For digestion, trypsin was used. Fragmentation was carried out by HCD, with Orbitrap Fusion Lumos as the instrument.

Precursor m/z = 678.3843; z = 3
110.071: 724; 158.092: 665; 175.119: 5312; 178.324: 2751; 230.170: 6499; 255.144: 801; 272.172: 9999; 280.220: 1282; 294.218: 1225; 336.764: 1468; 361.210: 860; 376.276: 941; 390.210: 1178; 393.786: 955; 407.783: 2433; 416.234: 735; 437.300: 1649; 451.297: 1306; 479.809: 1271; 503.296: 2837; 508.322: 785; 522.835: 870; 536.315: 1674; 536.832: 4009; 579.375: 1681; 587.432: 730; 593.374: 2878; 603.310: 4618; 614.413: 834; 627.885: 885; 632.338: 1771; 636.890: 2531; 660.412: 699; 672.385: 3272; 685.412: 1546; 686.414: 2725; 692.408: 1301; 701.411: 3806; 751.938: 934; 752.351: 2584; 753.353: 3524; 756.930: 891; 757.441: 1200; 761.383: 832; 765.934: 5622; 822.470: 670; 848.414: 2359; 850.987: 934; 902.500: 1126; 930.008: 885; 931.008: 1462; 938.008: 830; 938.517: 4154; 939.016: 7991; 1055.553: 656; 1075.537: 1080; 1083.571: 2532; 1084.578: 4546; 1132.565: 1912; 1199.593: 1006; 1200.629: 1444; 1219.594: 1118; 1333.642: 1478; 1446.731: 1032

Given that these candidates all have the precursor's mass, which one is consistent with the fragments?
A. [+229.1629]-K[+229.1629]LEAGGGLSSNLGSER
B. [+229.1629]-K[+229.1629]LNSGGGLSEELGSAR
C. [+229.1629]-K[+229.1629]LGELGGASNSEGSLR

Best fit: B

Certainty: 0.99
Fragment assignments:
158.092,y(1)-NH3
175.119,y(1)
230.170,cleaved tag
294.218,b(1)++
390.210,y(4)
407.783,b(3)++
451.297,b(4)++
479.809,b(5)++
503.296,y(5)
508.322,b(6)++
536.832,b(7)++
587.432,b(1)
593.374,b(8)++
627.885,b(9)-H2O++
632.338,y(6)
636.890,b(9)++
672.385,precursor-H2O+++
692.408,b(10)-H2O++
701.411,b(10)++
756.930,b(11)-H2O++
761.383,y(7)
765.934,b(11)++
822.470,b(12)++
848.414,y(8)
850.987,b(13)++
1075.537,y(11)
1132.565,y(12)
1219.594,y(13)
1333.642,y(14)
1446.731,y(15)